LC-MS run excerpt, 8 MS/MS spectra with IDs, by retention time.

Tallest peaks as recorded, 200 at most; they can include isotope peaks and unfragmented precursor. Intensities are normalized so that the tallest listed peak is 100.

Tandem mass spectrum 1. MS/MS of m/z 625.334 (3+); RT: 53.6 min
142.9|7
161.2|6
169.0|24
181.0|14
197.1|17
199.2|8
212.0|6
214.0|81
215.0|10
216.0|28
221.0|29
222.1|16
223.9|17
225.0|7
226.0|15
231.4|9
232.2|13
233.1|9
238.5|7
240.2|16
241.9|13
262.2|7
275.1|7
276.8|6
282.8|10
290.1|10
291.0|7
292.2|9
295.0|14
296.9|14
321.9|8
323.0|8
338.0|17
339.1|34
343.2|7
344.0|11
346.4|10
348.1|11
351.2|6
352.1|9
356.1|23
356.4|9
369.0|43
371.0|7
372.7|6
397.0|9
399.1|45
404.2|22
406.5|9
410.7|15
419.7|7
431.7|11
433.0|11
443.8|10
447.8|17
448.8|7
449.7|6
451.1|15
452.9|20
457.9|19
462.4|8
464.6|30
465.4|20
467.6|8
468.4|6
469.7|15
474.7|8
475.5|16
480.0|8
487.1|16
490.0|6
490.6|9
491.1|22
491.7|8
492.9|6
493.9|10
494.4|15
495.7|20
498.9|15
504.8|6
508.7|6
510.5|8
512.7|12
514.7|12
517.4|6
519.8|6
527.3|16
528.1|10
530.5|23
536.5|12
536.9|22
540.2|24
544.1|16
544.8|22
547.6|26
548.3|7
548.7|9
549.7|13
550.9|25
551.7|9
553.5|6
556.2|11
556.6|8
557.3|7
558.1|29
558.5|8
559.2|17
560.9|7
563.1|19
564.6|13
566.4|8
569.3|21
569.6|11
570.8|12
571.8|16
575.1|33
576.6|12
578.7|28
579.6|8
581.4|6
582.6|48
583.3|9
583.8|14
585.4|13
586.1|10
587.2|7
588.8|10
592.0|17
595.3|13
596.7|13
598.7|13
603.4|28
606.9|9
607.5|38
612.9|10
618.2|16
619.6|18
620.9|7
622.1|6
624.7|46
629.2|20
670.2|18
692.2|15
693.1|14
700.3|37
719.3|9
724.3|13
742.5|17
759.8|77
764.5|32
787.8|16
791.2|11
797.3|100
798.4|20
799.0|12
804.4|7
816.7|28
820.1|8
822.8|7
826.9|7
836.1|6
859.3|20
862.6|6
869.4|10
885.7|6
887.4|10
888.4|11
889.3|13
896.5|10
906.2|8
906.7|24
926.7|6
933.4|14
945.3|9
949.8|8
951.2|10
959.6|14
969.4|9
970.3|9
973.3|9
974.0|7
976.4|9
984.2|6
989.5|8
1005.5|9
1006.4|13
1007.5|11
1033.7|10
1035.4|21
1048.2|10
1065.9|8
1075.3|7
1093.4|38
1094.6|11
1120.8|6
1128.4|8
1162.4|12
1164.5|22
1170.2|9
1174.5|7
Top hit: QLNPDAAAPAKPAAPAGTGR
Posterior probability: 0.99
Peak labels:
- a2 or y2-18, 214.0
- b2, 241.9
- b3-17, 339.1
- b3, 356.1
- y9^2, 399.1
- y6, 558.1
- y13^2 or y19^3, 582.6
- y14^2, 618.2
- y7, 629.2
- y8, 700.3
- y17^2, 759.8
- y9, 797.3
- y9 M+1, 798.4
- y12, 1093.4
- y12 M+1, 1094.6
- y13, 1164.5
- b12, 1174.5

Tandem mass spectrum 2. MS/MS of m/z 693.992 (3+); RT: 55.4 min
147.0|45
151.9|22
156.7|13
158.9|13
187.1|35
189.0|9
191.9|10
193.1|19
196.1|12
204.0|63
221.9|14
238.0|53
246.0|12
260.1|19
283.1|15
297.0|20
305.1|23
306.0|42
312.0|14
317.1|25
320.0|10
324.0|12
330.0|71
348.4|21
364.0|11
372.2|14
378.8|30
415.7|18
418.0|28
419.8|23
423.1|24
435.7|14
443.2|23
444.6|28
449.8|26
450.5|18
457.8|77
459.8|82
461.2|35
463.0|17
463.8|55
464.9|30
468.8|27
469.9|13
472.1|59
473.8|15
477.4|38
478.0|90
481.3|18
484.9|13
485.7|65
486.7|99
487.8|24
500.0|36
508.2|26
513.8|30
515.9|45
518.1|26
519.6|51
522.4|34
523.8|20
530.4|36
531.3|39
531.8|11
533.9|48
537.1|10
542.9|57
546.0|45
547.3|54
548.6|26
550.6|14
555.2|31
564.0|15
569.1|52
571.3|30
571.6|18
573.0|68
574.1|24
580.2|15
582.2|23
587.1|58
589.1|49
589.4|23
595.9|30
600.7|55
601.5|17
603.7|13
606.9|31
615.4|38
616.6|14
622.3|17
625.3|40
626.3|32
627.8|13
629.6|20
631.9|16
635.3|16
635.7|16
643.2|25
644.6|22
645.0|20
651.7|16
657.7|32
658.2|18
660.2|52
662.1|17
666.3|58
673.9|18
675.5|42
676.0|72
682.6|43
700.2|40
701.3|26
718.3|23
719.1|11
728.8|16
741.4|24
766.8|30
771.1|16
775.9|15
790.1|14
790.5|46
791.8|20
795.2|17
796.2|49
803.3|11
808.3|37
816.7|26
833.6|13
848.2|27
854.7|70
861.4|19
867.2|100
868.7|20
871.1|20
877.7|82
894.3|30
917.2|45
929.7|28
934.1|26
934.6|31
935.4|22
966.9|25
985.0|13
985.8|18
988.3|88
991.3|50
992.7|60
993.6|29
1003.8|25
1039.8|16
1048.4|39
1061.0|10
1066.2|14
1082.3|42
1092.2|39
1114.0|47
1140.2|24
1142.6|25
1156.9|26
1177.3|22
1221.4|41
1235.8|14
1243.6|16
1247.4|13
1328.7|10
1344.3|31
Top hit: M[Oxidation]QADRIADATGTDEGAVASGK
Posterior probability: 0.99
Peak labels:
- y1, 147.0
- y2, 204.0
- y5, 461.2
- y7, 589.4
- y15^2, 675.5
- y8, 718.3
- y8 M+1, 719.1
- y9, 833.6
- y10, 934.6
- y10 M+1, 935.4
- b9, 988.3

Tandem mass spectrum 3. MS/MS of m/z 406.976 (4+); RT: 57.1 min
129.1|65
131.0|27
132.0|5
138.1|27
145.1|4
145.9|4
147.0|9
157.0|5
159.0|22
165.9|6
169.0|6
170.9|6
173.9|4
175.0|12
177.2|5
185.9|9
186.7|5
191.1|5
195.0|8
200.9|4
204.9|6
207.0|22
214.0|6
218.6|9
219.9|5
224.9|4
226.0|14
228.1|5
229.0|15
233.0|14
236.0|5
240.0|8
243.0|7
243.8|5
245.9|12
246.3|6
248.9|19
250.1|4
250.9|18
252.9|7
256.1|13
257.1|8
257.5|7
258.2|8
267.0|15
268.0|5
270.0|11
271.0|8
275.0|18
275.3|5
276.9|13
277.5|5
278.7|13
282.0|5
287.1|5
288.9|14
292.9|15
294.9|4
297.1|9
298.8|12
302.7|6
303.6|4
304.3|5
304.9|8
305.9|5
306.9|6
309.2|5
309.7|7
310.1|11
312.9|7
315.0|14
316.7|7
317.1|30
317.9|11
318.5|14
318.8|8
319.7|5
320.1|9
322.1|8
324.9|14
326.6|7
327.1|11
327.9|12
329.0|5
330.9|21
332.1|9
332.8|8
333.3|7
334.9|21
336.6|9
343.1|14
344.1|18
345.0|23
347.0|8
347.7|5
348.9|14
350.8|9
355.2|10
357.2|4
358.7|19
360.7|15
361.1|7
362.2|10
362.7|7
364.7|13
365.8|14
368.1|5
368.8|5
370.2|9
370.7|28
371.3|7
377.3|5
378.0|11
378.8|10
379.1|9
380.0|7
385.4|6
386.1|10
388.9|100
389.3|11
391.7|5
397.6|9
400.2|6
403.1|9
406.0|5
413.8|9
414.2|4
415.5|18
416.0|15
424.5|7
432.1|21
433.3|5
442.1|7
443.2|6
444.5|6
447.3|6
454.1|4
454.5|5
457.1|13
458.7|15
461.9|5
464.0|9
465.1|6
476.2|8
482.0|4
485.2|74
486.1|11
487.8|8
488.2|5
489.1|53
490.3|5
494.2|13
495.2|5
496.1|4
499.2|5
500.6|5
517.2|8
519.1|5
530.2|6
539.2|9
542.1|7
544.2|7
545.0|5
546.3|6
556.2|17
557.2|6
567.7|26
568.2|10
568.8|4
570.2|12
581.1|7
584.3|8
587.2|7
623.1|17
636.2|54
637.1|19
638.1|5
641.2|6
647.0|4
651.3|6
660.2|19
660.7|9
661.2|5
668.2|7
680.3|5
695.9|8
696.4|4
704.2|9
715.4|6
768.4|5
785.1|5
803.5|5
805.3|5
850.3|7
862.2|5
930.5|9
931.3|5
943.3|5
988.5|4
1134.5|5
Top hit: FSAGQGFKDAVNKKK
Posterior probability: 0.90
Peak labels:
- y1-18, 129.1
- y1, 147.0
- a2, 207.0
- y2, 275.3
- y4, 517.2
- y10^2, 567.7
- y12^2, 660.7
- y13^2, 695.9
- y8, 930.5
- y8 M+1, 931.3

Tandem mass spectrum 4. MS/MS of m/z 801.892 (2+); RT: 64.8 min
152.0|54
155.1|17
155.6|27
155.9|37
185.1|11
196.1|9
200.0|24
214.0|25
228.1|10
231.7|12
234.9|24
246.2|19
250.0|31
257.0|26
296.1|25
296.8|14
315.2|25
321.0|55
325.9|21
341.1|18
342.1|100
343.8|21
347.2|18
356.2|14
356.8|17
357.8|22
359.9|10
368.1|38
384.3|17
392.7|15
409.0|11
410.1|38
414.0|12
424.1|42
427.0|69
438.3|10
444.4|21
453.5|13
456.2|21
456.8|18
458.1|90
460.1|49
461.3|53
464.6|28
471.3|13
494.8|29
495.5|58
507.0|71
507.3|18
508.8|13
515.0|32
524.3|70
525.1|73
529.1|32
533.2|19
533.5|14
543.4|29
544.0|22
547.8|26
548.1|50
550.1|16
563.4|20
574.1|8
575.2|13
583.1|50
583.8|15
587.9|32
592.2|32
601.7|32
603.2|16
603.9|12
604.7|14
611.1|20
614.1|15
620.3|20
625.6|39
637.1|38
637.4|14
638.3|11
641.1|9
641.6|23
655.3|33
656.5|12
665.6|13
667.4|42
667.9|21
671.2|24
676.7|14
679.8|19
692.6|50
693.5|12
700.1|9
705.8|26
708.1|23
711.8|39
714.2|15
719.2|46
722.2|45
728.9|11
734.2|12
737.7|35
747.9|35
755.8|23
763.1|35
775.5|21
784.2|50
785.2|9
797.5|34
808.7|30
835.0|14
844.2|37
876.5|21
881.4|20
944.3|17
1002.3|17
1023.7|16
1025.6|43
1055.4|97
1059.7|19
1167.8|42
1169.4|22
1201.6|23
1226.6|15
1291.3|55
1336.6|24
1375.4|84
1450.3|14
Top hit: YVNGNPTADGGVPDVK
Posterior probability: 0.90
Peak labels:
- y2-18, 228.1
- a2, 234.9
- y2, 246.2
- y4, 458.1
- b5, 548.1
- y6, 614.1
- y7, 671.2
- y11, 1055.4
- y12, 1169.4
- y13, 1226.6

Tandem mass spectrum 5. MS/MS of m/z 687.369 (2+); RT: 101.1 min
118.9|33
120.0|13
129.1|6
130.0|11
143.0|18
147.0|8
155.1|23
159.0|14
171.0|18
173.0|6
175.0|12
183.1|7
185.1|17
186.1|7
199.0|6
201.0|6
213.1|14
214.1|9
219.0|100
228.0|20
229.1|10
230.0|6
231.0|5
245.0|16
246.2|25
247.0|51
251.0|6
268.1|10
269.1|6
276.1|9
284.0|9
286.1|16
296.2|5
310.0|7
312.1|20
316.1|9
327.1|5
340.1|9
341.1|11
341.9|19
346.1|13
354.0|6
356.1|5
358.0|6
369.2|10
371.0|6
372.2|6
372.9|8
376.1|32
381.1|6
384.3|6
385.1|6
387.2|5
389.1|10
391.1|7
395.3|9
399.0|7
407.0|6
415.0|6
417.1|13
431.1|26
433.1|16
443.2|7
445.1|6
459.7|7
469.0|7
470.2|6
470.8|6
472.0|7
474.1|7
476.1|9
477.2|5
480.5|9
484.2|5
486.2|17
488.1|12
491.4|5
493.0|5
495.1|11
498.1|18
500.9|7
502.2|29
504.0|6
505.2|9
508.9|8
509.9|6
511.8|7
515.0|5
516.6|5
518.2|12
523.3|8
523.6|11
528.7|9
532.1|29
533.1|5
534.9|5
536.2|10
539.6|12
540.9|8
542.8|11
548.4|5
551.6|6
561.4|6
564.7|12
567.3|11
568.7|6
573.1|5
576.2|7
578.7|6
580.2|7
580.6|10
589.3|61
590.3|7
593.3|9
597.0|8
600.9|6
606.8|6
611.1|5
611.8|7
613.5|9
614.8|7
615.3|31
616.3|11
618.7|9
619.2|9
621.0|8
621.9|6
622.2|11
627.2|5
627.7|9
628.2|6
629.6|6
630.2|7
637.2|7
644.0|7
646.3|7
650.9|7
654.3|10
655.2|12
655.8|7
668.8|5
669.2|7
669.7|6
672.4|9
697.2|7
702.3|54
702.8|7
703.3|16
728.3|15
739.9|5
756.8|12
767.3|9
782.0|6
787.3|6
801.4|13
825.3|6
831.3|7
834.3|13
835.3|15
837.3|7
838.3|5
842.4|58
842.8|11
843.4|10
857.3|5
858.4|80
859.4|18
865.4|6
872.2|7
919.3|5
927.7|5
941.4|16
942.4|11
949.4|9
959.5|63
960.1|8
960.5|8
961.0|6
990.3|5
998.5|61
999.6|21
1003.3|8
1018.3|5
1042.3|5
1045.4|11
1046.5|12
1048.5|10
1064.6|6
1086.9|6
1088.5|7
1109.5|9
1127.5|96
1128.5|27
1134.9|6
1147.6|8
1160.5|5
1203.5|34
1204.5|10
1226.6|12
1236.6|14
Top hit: VADETGVLAEITR
Posterior probability: 0.99
Peak labels:
- a2, 143.0
- b2, 171.0
- y1, 175.0
- b3-18, 268.1
- y2, 276.1
- b3, 286.1
- a4, 387.2
- y3, 389.1
- b4, 415.0
- b5-18, 498.1
- y4, 518.2
- b6, 573.1
- y5, 589.3
- y5 M+1, 590.3
- b7-18, 654.3
- y6, 702.3
- y7, 801.4
- y8, 858.4
- y8 M+1, 859.4
- y9-18, 941.4
- y9, 959.5
- y10, 1088.5
- y11, 1203.5
- y11 M+1, 1204.5

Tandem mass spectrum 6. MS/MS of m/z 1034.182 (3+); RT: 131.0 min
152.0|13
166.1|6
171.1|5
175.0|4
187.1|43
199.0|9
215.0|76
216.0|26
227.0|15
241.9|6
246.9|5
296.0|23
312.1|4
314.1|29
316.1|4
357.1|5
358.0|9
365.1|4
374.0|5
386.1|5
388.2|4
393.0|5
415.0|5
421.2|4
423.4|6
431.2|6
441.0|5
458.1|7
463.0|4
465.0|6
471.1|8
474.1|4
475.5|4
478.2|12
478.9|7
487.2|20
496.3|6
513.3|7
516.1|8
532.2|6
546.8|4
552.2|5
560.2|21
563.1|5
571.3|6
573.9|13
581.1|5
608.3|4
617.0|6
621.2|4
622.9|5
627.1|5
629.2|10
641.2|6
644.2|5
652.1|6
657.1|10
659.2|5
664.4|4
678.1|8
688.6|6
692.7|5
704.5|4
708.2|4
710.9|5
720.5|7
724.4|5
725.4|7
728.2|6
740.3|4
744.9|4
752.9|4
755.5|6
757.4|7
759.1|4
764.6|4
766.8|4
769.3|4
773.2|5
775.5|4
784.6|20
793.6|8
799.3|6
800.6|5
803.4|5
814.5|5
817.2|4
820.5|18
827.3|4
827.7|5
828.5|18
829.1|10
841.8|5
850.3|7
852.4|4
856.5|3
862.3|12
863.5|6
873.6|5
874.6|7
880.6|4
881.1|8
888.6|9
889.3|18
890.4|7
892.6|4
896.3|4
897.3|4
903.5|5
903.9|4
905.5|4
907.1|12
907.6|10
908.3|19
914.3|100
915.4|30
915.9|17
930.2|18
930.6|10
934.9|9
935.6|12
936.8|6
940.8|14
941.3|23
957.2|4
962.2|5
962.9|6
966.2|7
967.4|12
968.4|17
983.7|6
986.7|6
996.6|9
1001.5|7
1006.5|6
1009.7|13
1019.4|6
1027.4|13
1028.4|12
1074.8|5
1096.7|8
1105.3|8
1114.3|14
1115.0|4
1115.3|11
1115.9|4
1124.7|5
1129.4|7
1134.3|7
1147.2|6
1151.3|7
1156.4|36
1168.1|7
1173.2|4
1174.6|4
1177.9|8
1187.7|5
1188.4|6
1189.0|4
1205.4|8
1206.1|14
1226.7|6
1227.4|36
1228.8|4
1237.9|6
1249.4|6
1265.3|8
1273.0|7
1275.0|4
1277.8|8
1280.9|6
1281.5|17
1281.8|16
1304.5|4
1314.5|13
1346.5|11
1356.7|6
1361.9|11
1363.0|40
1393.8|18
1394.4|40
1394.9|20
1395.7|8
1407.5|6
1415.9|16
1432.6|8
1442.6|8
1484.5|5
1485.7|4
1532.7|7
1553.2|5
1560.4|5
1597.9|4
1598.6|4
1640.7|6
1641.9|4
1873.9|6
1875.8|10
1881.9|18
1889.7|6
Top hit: DVVPESVM[Oxidation]PSYPWLEKAELPTNDIQAR
Posterior probability: 0.99
Peak labels:
- y1, 175.0
- a2, 187.1
- b2, 215.0
- b3-18, 296.0
- b3, 314.1
- y3, 374.0
- y4, 487.2
- b6, 627.1
- y7, 817.2
- y8, 914.3
- y8 M+1, 915.4
- y16^2, 941.3
- y9, 1027.4
- y19^2, 1114.3
- y10, 1156.4
- y11, 1227.4
- y22^2, 1281.5
- y24^2, 1394.4
- y14, 1597.9
- b16, 1873.9

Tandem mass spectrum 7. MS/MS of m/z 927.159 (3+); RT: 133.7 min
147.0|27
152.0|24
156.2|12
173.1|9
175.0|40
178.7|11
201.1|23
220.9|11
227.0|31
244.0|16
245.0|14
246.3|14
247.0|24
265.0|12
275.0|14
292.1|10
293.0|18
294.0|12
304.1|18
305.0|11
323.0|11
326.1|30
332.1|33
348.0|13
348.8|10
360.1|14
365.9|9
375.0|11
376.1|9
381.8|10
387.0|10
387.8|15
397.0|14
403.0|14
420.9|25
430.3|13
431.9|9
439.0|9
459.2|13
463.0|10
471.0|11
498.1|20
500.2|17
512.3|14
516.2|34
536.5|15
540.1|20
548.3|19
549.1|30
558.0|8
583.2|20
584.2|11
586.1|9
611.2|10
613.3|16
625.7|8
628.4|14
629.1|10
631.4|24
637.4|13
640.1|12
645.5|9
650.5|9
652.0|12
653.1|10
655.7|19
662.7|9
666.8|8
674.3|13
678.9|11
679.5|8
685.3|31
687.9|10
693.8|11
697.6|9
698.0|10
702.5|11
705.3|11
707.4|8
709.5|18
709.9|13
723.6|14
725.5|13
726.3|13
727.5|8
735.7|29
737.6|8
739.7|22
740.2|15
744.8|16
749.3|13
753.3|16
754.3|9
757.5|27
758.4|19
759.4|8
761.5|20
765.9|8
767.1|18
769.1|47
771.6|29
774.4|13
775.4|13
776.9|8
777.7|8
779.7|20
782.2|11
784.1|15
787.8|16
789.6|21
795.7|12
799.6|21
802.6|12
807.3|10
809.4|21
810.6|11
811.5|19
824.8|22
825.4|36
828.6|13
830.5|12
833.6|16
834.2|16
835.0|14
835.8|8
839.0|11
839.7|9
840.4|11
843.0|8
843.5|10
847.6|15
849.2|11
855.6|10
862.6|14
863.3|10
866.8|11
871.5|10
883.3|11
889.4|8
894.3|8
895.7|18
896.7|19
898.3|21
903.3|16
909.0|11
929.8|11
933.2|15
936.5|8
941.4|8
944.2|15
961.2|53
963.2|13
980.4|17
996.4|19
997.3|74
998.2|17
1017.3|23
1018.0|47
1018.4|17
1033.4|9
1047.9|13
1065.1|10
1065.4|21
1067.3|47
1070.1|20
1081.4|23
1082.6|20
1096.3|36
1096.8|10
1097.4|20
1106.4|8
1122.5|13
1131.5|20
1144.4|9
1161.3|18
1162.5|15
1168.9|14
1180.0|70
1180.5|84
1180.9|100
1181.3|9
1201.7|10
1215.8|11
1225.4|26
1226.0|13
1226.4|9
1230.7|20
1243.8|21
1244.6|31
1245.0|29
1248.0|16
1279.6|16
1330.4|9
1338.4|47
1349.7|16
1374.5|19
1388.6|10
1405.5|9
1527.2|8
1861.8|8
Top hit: EYGAPEVLQLTERPDPVAGAGEVLIR
Posterior probability: 0.99
Peak labels:
- y1, 175.0
- b2, 293.0
- b3-18, 332.1
- y4 or b5-18, 500.2
- y14^2, 725.5
- y7, 757.5
- y18^2, 961.2
- y19^2, 1018.0
- y20^2, 1067.3
- y22^2, 1180.5
- b11, 1201.7
- y23^2, 1215.8
- y24^2, 1244.6

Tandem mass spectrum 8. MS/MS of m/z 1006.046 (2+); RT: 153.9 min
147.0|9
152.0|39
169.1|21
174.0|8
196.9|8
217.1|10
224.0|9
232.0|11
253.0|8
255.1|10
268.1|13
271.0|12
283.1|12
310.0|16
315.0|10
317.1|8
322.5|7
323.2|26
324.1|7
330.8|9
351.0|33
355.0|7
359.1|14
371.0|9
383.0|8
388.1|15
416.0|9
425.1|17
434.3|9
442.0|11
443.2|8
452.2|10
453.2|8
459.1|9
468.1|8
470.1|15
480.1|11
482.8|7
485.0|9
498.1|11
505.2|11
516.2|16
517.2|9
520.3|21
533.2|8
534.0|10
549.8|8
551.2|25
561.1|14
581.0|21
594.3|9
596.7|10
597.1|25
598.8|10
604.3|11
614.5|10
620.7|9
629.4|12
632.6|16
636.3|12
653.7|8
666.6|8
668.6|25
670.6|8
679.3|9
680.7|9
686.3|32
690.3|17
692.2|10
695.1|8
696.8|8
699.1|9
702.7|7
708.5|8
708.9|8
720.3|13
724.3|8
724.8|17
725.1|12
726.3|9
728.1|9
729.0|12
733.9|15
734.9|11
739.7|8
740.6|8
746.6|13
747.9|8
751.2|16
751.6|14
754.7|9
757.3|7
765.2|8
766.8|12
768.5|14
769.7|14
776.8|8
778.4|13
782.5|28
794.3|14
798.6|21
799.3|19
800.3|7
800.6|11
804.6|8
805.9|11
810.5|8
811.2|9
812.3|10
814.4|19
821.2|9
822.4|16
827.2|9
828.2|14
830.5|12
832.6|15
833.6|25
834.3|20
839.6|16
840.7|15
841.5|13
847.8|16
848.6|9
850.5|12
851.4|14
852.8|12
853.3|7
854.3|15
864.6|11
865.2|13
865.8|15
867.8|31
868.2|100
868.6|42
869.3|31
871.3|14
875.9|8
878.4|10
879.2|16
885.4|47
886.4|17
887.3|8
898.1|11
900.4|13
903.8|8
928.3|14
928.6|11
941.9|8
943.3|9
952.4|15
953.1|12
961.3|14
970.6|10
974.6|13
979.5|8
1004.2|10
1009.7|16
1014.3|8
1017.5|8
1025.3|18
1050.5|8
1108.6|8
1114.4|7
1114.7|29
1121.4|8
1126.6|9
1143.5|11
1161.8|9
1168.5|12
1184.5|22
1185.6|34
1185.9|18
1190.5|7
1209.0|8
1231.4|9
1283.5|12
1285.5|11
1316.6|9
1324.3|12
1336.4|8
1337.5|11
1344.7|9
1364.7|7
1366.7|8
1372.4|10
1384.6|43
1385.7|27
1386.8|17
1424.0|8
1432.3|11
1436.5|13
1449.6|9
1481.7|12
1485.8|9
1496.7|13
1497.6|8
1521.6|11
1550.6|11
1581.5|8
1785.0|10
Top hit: EFPGPVTVAEVAQGIGAGLAK
Posterior probability: 0.99
Peak labels:
- y1, 147.0
- y4, 388.1
- y5, 459.1
- y6, 516.2
- y7, 629.4
- y8, 686.3
- b7, 728.1
- a8, 799.3
- y9, 814.4
- b8, 827.2
- y19^2, 868.2
- y10, 885.4
- y10 M+1, 886.4
- b11-18, 1108.6
- b11, 1126.6
- y13, 1184.5
- y14, 1283.5
- b14-18, 1364.7
- y15, 1384.6
- y15 M+1, 1385.7

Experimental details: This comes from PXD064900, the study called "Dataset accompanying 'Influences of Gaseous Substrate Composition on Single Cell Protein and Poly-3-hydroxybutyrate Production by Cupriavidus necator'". Sample organism: Cupriavidus necator H16. Experimental condition: strain: H16 (ATCC 17699); material: cell pellet; medium: defined minimal medium DSM 55 modified. The digest was prepared with trypsin. The instrument in this experiment was Orbitrap Fusion Lumos. Fragment m/z values are accurate only to about 0.5.